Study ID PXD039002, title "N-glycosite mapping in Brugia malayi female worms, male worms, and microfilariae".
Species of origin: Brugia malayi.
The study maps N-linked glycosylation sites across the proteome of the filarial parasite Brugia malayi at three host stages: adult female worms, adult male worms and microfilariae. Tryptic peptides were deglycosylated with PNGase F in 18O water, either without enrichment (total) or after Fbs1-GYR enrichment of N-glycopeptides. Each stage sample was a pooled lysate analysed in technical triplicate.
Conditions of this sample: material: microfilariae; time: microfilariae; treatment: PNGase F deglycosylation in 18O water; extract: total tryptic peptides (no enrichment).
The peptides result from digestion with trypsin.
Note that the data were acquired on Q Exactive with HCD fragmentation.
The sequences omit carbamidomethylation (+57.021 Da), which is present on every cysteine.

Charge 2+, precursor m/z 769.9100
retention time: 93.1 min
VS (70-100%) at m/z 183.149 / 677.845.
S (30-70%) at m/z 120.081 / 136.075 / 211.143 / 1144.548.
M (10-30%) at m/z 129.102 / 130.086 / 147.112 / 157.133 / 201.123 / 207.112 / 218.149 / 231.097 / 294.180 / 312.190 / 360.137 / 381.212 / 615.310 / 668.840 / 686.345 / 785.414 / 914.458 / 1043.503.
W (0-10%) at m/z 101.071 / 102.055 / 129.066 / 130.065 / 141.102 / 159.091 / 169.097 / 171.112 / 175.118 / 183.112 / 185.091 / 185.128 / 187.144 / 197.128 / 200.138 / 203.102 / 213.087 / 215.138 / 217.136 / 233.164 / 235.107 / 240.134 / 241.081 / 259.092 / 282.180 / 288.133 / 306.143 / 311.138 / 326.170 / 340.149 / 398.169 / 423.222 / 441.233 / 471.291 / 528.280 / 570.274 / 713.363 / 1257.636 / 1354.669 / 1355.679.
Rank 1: LAPLTEEVASFYAK (very strong, 99%)
Modifications: none
Intensity explained: 90%
Cleavages seen: 13 of 13
Protein's organism: Brugia malayi
Observed mass: 1537.805 Da
Residues the ladder does not order: none
Ion assignments: E immonium 102.055, F immonium 120.081, y1-H2O 129.102, y1-NH3 130.086, Y immonium 136.075, internal AP-CO 141.102, y1 147.112, a2 157.133, internal AP 169.097, internal VA 171.112, internal PL-CO 183.149, b2 185.128, internal LT-CO 187.144, internal LT-H2O 197.128, y2-H2O 200.138, y2-NH3 201.123, internal TE-CO 203.102, internal SF-CO 207.112, internal PL 211.143, internal TE-H2O 213.087, internal LT 215.138, y2 218.149, internal TE 231.097, internal SF 235.107, internal EE-H2O 241.081, internal EE 259.092, b3 282.180, internal ASF-H2O 288.133, internal PLT-H2O 294.180, internal ASF 306.143, internal FY 311.138, internal PLT 312.190, internal TEE 360.137, y3 381.212, internal SFY 398.169, internal PLTE 441.233, y4 528.280, internal PLTEE 570.274, y5 615.310, y12-H2O++ 668.840, y12++ 677.845, y6 686.345, y13++ 713.363, y7 785.414, y8 914.458, y9 1043.503, y10 1144.548, y11 1257.636